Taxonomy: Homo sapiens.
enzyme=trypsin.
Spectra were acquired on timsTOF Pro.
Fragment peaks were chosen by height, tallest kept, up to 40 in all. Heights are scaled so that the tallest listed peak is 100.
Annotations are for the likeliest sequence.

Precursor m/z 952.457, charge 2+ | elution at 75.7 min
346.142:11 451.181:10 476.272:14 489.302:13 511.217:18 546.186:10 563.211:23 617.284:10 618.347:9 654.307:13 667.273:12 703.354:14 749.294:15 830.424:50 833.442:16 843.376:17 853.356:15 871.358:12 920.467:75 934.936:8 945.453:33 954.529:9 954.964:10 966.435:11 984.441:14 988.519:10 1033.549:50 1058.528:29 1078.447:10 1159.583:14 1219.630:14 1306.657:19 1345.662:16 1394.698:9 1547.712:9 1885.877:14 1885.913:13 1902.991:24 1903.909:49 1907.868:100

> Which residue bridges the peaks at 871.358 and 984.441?
The residue mass of leucine or isoleucine (L/I) is 113.084, which matches the gap of 113.083.

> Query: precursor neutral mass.
That works out to 1902.899 Da: (m/z − 1.00728) × 2.

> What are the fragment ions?
- 489.302: y4+
- 618.347: y5+ +E
- 833.442: y7+ +TN
- 920.467: y8+ +S
- 1033.549: y9+ +I
- 1219.630: y10+ +W
- 1306.657: y11+ +S
- 511.217: b4+
- 871.358: b7+ +SSW
- 984.441: b8+ +I
- 346.142: b3-H2O+
- 667.273: b6-H2O+
- 853.356: b7-H2O+
- 966.435: b8-H2O+
- 1903.909: precursor+
- 451.181: int. SEFS

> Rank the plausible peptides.
FSEFSSWISTNETQLK [confident, 99%]